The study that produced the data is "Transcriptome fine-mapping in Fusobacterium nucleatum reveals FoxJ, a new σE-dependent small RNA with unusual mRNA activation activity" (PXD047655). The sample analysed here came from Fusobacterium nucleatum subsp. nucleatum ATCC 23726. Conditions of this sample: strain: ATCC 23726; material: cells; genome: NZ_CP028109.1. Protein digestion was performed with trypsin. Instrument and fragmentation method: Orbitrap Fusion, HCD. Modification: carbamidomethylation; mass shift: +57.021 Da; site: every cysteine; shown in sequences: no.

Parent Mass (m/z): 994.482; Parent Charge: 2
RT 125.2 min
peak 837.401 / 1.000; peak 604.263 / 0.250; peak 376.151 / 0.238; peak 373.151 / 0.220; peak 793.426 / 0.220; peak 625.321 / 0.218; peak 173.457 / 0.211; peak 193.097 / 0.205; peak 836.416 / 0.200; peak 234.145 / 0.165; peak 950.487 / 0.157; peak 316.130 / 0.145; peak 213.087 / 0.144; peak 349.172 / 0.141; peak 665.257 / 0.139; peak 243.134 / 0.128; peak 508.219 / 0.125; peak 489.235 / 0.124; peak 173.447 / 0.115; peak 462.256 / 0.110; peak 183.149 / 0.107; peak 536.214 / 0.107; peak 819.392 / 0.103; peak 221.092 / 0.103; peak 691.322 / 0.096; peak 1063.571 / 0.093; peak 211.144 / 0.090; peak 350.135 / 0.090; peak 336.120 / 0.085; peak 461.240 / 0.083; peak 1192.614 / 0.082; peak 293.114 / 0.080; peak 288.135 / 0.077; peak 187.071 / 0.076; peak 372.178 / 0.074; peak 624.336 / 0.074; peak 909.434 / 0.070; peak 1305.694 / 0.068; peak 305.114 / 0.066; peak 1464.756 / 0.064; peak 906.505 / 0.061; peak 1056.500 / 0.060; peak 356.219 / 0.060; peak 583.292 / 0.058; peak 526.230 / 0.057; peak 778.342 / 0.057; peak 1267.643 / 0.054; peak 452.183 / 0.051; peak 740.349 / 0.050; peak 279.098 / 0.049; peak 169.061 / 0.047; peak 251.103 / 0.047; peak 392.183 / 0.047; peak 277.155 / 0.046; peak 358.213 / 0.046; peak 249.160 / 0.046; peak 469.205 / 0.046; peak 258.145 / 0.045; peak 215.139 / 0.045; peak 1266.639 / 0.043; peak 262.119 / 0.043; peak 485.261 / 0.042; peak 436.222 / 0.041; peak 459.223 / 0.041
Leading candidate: EGFGYELELIPDYLN[+0.9840]SK (99%)
Modifications: deamidation on N15 | Monoisotopic mass: 1986.9462 Da | Cleavages seen: 11 of 16 | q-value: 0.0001 | Measured neutral mass: 1986.949 Da
Peak annotations:
837.401	y7+
604.263	internal PDYLN[+0.9840]
376.151	internal PDY
373.151	b4-H2O+
625.321	y5+
193.097	internal GY-CO
234.145	y2+
950.487	y8+
316.130	b3-H2O+
213.087	internal PD
349.172	y3+
665.257	b6-H2O+
243.134	internal EL
489.235	internal IPDY
462.256	y4+
183.149	internal IP-CO
536.214	b5-H2O+
819.392	y7-H2O+
221.092	internal GY
1063.571	y9+
211.144	internal IP
350.135	internal GYE
1192.614	y10+
293.114	internal YE
187.071	b2+
372.178	internal ELE
1305.694	y11+
356.219	internal LEL
778.342	b7-H2O+
740.349	y6+
279.098	internal DY
169.061	b2-H2O+
251.103	internal DY-CO
392.183	internal DYL
277.155	internal YL
249.160	internal YL-CO
215.139	internal EL-CO
262.119	internal GFG
485.261	internal ELEL